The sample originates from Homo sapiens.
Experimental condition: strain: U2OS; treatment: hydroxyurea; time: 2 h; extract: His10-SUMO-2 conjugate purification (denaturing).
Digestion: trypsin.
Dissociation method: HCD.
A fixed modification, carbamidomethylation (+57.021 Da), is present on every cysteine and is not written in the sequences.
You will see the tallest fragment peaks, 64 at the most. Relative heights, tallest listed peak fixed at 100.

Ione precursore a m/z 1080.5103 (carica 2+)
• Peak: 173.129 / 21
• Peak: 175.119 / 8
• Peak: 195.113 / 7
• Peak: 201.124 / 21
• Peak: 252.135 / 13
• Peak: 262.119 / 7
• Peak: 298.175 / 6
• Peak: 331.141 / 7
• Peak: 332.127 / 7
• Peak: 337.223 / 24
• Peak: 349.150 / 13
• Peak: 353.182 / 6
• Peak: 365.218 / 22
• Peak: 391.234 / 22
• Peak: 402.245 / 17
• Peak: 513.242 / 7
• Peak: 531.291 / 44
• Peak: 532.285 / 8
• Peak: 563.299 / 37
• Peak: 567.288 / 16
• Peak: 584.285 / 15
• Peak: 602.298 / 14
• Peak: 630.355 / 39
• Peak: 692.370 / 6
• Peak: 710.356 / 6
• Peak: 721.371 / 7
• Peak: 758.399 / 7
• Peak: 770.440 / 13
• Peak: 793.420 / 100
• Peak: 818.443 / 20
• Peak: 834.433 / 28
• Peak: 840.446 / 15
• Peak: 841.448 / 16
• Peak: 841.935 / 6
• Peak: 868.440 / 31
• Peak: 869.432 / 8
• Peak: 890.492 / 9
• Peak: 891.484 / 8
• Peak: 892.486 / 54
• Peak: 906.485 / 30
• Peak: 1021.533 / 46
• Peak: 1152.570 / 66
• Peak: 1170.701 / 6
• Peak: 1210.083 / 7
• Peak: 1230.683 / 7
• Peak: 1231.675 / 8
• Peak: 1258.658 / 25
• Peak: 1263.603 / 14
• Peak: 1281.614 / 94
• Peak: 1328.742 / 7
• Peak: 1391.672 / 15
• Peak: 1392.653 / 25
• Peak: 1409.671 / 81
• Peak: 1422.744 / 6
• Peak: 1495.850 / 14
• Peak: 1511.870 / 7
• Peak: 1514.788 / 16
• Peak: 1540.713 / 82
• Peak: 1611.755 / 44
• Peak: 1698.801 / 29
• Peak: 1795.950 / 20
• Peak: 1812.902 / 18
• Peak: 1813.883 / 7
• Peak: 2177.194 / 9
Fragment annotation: 793.420 is y6; 1281.614 is y10; 1540.713 is y12; 1409.671 is y11; 1152.570 is y9; 892.486 is y7; 1021.533 is y8; 531.291 is y4; 1611.755 is y13; 630.355 is y5; 1698.801 is y14; 1392.653 is y11-NH3; 173.129 is a2; 201.124 is b2; 402.245 is y3; 1391.672 is y11-H2O; 602.298 is b6-H2O; 1263.603 is y10-H2O; 349.150 is int. FNS; 175.119 is y1; 331.141 is int. AMQ; 262.119 is int. FN
Proposed peptide: SIFNSAMQEMEVYVENIR (99%)
Modified residues: none
Chemical formula: C93H146N24O31S2
Theoretical neutral mass: 2159.0027 Da
Protein's organism: Homo sapiens